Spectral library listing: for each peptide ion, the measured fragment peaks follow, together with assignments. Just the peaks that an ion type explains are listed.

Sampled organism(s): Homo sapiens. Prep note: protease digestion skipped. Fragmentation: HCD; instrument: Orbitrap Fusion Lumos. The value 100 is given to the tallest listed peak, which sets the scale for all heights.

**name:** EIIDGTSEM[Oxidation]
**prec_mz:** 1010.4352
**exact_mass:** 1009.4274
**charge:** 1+
ProductMz,Relative intensity,annotation
166.053,100,y1
215.139,56,a2
243.134,52,b2
256.093,21,DGT-H2O internal
274.103,24,DGT internal
277.085,63,y2-H2O
286.140,24,IDG internal
295.096,38,y2
318.130,9,y3-CH4SO
356.218,10,b3
364.117,16,y3-H2O
382.128,60,y3
387.187,14,IDGT internal
453.236,12,b4-H2O
465.165,13,y4-H2O
483.175,17,y4
522.186,32,y5-H2O
540.195,12,y5
611.304,18,b6-H2O
629.317,11,b6
637.214,18,y6-H2O
655.222,13,y6
750.301,10,y7-H2O
768.310,9,y7
Reliability: secure

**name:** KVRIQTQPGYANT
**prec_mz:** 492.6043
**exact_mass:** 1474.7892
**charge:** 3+
ProductMz,Relative intensity,annotation
120.066,48,y1
127.086,19,PG-CO internal
136.076,81,imm. Y
155.081,40,PG internal
216.098,69,y2-H2O
217.082,81,y2-NH3
234.109,24,y2
288.119,24,y3-NH3
304.698,20,b5-NH3(2+)
318.146,32,PGY internal
363.736,21,b6(2+)
389.182,35,PGYA internal
418.759,24,b7-H2O(2+)
419.252,25,b7-NH3(2+)
427.763,78,b7(2+)
486.601,27,prec-H2O(3+)
486.931,29,prec-NH3(3+)
495.796,18,b9-H2O(2+)
496.290,31,b9-NH3(2+)
503.225,34,PGYAN internal
504.802,100,b9(2+)
577.326,27,b10-H2O(2+)
577.828,31,b10-H2O(2+) iso1
586.334,98,b10(2+)
604.272,21,y6-H2O
605.263,18,y6-NH3
613.341,21,b11-NH3(2+)
621.853,53,b11(2+)
625.414,18,b5
678.874,26,b12(2+)
837.495,21,b7-NH3
854.521,96,b7
1008.593,24,b9
Reliability: secure

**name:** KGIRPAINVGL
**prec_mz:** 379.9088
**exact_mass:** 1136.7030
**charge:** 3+
ProductMz,Relative intensity,annotation
132.102,64,y1
141.102,10,b3-H2O(2+)
169.097,12,b2-NH3
171.113,18,y2-H2O
186.124,10,b2
189.123,29,y2
312.202,8,b6(2+)
368.745,25,b7(2+)
417.253,52,b8-NH3(2+)
425.767,100,b8(2+)
623.397,12,b6
708.488,11,a7
736.483,29,b7
822.537,13,a8
833.495,10,b8-NH3
850.527,81,b8
Reliability: secure

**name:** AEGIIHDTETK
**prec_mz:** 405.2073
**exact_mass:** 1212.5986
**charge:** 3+
ProductMz,Relative intensity,annotation
110.071,36,imm. H
129.102,100,y1-H2O
130.086,19,y1-NH3
147.113,21,y1
173.092,93,a2
201.087,29,b2
230.150,11,y2-H2O
248.161,52,y2
365.672,49,y6(2+)
422.214,36,y7(2+)
478.251,29,y4
483.185,19,HDTE internal
507.267,27,y9(2+)
562.784,13,y10-H2O(2+)
575.271,10,y5-H2O
593.278,49,y5
712.328,12,y6-H2O
730.338,76,y6
843.421,37,y7
Reliability: secure

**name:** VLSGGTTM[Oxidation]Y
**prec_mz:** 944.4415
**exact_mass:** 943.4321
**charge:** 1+
ProductMz,Relative intensity,annotation
185.165,15,a2
213.160,16,b2
265.118,22,y2-CH4SO
303.130,13,SGGT internal
311.105,10,y2-H2O
329.117,100,y2
366.165,18,y3-CH4SO
412.153,13,y3-H2O
430.164,61,y3
497.272,21,b6-H2O
515.283,10,b6
570.224,16,y5-H2O
598.320,29,b7-H2O
627.246,13,y6-H2O
668.289,15,y7-CH4SO
699.368,10,b8-CH4SO
714.277,19,y7-H2O
732.287,20,y7
745.356,18,b8-H2O
763.366,9,b8
880.442,16,prec-CH4SO
Reliability: secure

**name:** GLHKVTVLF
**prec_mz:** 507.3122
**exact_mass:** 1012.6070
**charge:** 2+
ProductMz,Relative intensity,annotation
110.071,12,imm. H
120.081,100,imm. F
143.118,19,a2
166.086,84,y1
279.170,44,y2
308.172,23,b3
359.225,14,b7-H2O(2+)
368.229,19,b7(2+)
415.765,11,b8-H2O(2+)
422.257,13,y7(2+)
424.771,16,b8(2+)
436.269,12,b4
535.335,29,b5
618.372,19,b6-H2O
636.385,24,b6
707.457,11,a7
717.443,43,b7-H2O
735.453,49,b7
848.536,21,b8
Reliability: secure